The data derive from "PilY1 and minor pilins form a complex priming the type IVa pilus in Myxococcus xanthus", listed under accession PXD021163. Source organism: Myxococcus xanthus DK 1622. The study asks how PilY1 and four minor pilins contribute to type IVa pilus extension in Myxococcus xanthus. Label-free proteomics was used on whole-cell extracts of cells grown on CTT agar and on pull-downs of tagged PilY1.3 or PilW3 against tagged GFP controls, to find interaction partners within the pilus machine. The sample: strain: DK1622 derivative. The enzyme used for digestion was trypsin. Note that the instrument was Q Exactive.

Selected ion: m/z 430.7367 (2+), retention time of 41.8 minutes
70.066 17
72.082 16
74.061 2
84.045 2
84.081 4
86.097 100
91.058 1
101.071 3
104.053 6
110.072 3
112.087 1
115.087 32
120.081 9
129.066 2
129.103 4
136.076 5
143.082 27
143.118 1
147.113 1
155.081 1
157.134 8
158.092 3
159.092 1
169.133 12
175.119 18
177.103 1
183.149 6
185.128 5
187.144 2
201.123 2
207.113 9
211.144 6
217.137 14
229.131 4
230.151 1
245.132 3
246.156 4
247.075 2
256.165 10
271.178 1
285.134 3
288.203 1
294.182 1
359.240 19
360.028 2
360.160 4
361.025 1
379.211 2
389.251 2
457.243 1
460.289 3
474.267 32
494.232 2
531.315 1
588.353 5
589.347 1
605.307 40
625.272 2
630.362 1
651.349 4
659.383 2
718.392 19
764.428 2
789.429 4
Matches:
- AALMDIAR | 0.99
Formula: C36H65N11O11S; Monoisotopic mass: 859.4586 Da; Precursor mass error: +0.3 ppm; Explained intensity: 70%; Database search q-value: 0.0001; Precursor neutral mass: 859.459 Da
Fragment matches:
ion	m/z
imm L/I	86.097
imm M	104.053
imm R-NH3	112.087
a(2)	115.087
b(2)	143.082
int(AL-CO)	157.134
y(1)-NH3	158.092
y(1)	175.119
int(AL)	185.128
int(LM-CO)	217.137
y(2)-NH3	229.131
int(LM)	245.132
y(2)	246.156
int(MD)	247.075
b(3)	256.165
y(3)	359.240
int(LMD)	360.160
y(4)-NH3	457.243
y(4)	474.267
y(5)	605.307
y(6)	718.392
y(7)	789.429